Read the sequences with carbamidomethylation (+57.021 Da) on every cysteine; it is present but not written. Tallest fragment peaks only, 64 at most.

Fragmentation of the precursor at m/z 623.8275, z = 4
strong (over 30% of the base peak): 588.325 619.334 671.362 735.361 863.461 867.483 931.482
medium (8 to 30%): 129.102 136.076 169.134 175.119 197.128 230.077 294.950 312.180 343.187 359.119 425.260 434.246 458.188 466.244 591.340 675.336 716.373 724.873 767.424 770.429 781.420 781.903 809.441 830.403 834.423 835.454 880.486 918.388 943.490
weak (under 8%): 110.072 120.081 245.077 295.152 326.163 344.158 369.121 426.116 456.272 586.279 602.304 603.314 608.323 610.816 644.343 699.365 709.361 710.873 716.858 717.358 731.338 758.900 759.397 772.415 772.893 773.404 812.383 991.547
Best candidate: WRLYPFKNDEVLPVM[Oxidation]YIHR - 0.99
Modifications: oxidation on M15 | Chemical formula: C118H174N30O28S | Error: -1.0 ppm | Backbone bonds with an ion: 15 of 18 | Measured neutral mass: 2491.281 Da | Order not shown by the fragments: W1-R2, P5-F6, N8-D9
Fragment assignments: 110.07 (imm(H)) | 120.08 (imm(F)) | 136.08 (imm(Y)) | 169.13 (int PV-CO) | 175.12 (y1) | 197.13 (int PV) | 230.08 (int ND) | 245.08 (int DE) | 295.15 (y2-NH3) | 312.18 (y2) | 326.16 (b2-NH3) | 343.19 (b2) | 359.12 (int NDE) | 425.26 (y3) | 434.25 (y7-CH4SO(2+)) | 456.27 (b3) | 458.19 (int NDEV) | 466.24 (y7(2+)) | 588.33 (y4) | 591.34 (a4) | 602.30 (b4-NH3) | 610.82 (b9(2+)) | 619.33 (b4) | 671.36 (y5-CH4SO) | 675.34 (b10(2+)) | 699.37 (b5-NH3) | 724.87 (b11(2+)) | 731.34 (int PFKNDE) | 735.36 (y5) | 770.43 (y6-CH4SO) | 772.42 (b12-H2O(2+)) | 772.89 (b12-NH3(2+)) | 773.40 (b18(3+)) | 781.42 (b12(2+)) | 834.42 (y6) | 863.46 (b6) | 867.48 (y7-CH4SO) | 931.48 (y7) | 991.55 (b7)

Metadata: Sampled organism(s): Homo sapiens. Digestion was done with trypsin. Acquired with HCD fragmentation.